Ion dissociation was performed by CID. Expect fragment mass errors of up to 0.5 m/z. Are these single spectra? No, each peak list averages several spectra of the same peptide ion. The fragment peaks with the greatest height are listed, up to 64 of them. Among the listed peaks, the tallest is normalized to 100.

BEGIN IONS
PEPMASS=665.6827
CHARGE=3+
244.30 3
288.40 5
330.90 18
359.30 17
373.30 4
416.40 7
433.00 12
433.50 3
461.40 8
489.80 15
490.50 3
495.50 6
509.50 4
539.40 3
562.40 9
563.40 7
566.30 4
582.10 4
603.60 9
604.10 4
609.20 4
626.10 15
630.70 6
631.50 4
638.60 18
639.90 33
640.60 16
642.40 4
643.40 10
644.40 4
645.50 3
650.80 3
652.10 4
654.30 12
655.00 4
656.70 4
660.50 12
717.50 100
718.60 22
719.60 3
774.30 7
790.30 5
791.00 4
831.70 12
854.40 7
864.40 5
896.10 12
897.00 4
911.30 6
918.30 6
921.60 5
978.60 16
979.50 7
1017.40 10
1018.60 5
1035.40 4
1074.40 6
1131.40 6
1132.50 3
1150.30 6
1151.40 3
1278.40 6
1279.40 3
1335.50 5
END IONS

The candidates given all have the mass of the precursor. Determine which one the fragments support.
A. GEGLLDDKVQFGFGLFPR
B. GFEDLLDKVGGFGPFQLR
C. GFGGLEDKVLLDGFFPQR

Option: B; peptide: GFEDLLDKVGGFGPFQLR.

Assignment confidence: confident
Fragment annotation: 288.40 -> y2, 330.90 -> y5++, 359.30 -> y6++, 416.40 -> y3, 433.00 -> y7++, 461.40 -> y8++, 489.80 -> y9++, 509.50 -> b9++, 539.40 -> y10++, 562.40 -> b5, 566.30 -> b11++, 603.60 -> y11++, 639.90 -> b12++, 643.40 -> y5-NH3, 644.40 -> y5-NH3 isotope, 660.50 -> y5, 717.50 -> y6, 718.60 -> y6 isotope, 831.70 -> y15++, 896.10 -> y16++, 921.60 -> y8, 978.60 -> y9, 979.50 -> y9 isotope